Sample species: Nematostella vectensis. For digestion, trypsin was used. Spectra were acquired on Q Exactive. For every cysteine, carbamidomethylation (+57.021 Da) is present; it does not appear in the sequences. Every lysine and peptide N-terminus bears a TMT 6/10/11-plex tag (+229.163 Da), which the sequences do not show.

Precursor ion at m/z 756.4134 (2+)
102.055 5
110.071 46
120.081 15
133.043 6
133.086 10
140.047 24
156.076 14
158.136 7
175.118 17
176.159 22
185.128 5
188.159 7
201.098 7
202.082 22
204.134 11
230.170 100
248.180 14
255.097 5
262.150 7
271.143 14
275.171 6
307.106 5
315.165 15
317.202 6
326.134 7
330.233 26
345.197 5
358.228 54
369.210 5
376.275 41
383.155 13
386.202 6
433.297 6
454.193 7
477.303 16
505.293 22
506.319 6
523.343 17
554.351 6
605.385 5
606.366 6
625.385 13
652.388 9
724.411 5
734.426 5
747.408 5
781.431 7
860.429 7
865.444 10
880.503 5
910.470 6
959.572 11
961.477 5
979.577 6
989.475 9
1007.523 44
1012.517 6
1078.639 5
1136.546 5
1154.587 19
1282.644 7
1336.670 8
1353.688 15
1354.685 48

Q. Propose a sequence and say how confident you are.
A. QFPEEEFK
Certainty: 0.99

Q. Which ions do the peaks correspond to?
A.
y1 376.275
y2 523.343
y3 652.388
y4 781.431
y5 910.470
y6 1007.523
y7 1154.587
b1 358.228
b2 505.293
b5 860.429
b6 989.475
b7 1136.546
y2-NH3 506.319
a1 330.233
a2 477.303
a6 961.477
parent-H2O++ 747.408
E immonium 102.055
F immonium 120.081
whole tag 230.170

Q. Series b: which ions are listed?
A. b1, b2, b5, b6 and b7.

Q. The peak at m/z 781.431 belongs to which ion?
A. m/z 781.431: y4, the last 4 residues (EEFK), charge 1+.

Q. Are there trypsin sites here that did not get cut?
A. There are none.